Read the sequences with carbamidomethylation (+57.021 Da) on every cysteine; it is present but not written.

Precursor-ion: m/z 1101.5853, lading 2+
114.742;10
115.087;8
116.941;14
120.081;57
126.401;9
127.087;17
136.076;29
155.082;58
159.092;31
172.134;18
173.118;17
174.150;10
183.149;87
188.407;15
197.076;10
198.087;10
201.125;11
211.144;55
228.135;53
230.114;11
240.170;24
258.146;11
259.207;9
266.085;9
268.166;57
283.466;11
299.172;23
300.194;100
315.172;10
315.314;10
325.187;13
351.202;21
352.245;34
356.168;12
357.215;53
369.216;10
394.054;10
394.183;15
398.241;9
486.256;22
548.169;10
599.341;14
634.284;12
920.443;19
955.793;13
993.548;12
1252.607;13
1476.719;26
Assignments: 300.194 y3; 357.215 y4; 486.256 y5; 599.341 y6; 228.135 b3; 299.172 b4; 398.241 b5; 920.443 b10; 258.146 internal AVS; 268.166 internal GPL; 120.081 F immonium
Rank 1: GAVAVSSFNSPISSVSLLEGPLA
Conf.: 0.90
Elemental formula: C98H160N24O33 | Theoretical neutral mass: 2201.1580 Da | Error: -0.9 ppm | Share of listed intensity explained: 38% | Protein: Uncharacterized protein (Tb10.70.3980, Q38BQ2) | Residues: 488-510 | Organism: Trypanosoma brucei | Order taken from the database: G1-V3, S6-S10, P11-L17, P21-A23

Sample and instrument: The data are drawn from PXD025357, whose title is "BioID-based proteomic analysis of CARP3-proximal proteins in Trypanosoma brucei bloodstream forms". Species: Trypanosoma brucei. The sample: material: cells; time: bloodstream form. Enzyme used for proteolysis: trypsin. MS/MS acquired on Q Exactive. These are deconvoluted peaks, so an ion of higher charge, the precursor included, can appear at its 1+ m/z.